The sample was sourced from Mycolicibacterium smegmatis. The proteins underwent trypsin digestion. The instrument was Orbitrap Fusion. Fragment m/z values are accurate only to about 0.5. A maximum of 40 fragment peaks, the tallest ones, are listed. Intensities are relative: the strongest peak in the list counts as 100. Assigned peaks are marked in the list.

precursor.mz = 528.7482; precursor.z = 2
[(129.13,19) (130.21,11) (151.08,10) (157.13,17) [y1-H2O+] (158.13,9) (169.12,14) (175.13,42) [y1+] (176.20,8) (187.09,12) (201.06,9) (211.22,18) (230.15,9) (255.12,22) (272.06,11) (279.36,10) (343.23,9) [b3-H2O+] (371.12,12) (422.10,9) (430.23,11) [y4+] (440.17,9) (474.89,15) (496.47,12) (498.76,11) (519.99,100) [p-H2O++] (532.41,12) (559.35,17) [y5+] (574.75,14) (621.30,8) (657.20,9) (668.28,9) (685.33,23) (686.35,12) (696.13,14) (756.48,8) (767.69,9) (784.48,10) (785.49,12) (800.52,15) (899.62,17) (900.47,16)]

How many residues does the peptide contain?
A total of 9 residues.

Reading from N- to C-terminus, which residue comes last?
R (arginine).

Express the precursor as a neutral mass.
1055.482 Da, found by subtracting 1.00728 from the m/z and multiplying the difference by 2.

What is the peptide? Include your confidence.
MNDHELAAR, 99%

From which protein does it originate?
3'(2'),5-bisphosphonucleoside 3'(2')-phosphohydrolase (MSMEG_4977, A0R240), residues 1 to 9.

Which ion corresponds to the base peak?
The ion at m/z 519.99 is p-H2O++, corresponding to the whole peptide after loss of water.